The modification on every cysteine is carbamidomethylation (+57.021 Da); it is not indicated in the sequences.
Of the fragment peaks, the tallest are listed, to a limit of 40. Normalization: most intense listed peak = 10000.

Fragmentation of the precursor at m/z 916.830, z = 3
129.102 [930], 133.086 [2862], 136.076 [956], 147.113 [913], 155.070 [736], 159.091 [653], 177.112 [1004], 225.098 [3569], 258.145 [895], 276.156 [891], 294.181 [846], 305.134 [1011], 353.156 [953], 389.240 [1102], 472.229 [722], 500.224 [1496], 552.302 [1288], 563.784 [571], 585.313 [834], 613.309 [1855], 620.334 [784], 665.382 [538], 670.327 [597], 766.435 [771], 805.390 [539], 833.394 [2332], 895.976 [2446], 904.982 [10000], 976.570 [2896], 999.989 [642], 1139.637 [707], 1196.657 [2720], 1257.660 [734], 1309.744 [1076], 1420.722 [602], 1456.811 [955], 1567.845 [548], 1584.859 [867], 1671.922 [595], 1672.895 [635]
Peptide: QVKEVVEKHSQFLGYPITLYLEK (prob. 0.99)
Modifications: none | Formula: C129H202N30O36 | Protein match: Putative heat shock protein HSP 90-beta 2 (HSP90AB2P, Q58FF8) | Protein's organism: Homo sapiens | Observed mass: 2747.468 Da
Assignments: y1-18 (129.102) | imm(Y) (136.076) | y1 (147.113) | int HS (225.098) | y2-18 (258.145) | y2 (276.156) | int HSQ (353.156) | y3 (389.240) | int HSQF (500.224) | y4 (552.302) | y5 (665.382) | y6 (766.435) | y15-18^2+ (895.976) | y15^2+ (904.982) | y8 (976.570) | y9 (1139.637) | y10 (1196.657) | y11 (1309.744) | y12 (1456.811) | y13-17 (1567.845) | y13 (1584.859)

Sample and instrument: Species of origin: Homo sapiens. Experimental condition: run type: fraction series; strain: HEK293; material: cells; dose: 250 µg peptide; fraction: 05. Note that fragmentation was by HCD.